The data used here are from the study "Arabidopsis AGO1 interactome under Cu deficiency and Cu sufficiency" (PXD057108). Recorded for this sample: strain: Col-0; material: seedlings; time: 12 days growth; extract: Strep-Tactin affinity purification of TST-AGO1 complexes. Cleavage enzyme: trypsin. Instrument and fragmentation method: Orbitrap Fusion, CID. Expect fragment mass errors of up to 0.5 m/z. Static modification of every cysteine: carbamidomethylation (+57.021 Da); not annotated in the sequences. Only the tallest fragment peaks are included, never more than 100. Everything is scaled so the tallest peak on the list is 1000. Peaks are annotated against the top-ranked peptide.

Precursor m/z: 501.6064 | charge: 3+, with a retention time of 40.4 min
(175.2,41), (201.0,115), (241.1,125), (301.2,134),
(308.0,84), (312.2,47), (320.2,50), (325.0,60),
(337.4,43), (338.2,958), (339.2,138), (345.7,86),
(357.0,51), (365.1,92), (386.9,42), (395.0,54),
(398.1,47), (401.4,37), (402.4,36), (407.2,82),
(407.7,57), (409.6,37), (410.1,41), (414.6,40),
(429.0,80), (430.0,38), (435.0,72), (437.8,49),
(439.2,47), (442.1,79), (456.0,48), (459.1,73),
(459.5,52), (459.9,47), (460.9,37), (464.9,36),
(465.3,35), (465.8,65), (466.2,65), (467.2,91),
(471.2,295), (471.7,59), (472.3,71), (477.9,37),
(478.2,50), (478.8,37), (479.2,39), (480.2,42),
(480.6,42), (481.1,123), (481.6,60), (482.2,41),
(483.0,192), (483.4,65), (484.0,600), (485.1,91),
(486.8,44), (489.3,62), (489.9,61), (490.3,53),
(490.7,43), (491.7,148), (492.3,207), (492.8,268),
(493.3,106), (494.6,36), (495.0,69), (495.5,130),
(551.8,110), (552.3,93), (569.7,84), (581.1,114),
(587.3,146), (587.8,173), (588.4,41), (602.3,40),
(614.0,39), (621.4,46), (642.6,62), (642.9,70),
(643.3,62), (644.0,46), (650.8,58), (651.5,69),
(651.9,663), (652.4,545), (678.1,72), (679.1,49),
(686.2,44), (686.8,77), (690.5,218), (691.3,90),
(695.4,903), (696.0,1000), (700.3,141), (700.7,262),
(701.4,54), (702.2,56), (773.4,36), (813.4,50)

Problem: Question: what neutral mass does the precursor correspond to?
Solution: First m/z − 1.00728, then × 3: 1501.797 Da.

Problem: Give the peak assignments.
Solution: 365.1 = y3 +FAK; 480.2 = y4 +D; 690.5 = y6 +PL; 345.7 = y6++; 551.8 = y9++ +FHK; 587.8 = y10++ +A; 651.9 = y11++ +E; 695.4 = y12++ +S; 813.4 = b7; 407.2 = b7++; 569.7 = b10++ +PLD; 691.3 = y6 iso1

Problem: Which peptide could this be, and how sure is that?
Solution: {"LSEAFHKPLDFAK": "99%"}